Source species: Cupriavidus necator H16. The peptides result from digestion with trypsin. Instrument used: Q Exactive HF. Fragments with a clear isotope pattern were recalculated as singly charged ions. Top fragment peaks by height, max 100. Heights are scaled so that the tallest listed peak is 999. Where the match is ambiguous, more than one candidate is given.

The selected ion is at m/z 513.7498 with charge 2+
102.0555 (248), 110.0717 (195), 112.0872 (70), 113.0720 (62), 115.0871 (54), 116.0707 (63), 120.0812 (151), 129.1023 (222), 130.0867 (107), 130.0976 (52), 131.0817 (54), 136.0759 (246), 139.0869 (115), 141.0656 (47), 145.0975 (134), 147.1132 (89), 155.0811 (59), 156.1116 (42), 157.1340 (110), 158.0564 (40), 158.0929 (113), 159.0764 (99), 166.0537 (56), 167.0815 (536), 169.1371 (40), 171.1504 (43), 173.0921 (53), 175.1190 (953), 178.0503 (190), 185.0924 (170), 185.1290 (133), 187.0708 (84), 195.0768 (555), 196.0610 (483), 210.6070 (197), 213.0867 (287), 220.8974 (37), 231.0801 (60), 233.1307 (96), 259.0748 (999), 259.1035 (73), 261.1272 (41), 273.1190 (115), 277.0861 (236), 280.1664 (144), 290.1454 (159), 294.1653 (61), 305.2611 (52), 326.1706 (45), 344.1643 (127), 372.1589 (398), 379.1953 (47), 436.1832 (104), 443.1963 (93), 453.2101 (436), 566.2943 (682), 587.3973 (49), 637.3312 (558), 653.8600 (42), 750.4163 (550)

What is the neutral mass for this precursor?
It comes to 1025.485 Da, via (m/z − 1.00728) × 2.

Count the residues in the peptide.
Residues: 8.

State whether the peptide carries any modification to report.
Yes, oxidation on M2.

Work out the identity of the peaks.
* 175.1190 = y1+
* 290.1454 = y2+
* 453.2101 = y3+
* 566.2943 = y4+
* 637.3312 = y5+
* 750.4163 = y6+
* 277.0861 = b2+
* 158.0929 = y1-NH3+
* 273.1190 = y2-NH3+
* 436.1832 = y3-NH3+
* 213.0867 = b2-CH4SO+
* 259.0748 = b2-H2O+
* 326.1706 = b3-CH4SO+
* 372.1589 = b3-H2O+
* 443.1963 = b4-H2O+
* 102.0555 = a1+
* 157.1340 = int LA-CO
* 185.1290 = int LA
* 233.1307 = int M[+15.9949]L-CO
* 261.1272 = int M[+15.9949]L
* 112.0872 = imm. R-NH3
* 136.0759 = imm. Y

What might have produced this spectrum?
EM[+15.9949]LALYDR [secure, 99%]

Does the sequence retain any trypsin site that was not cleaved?
None.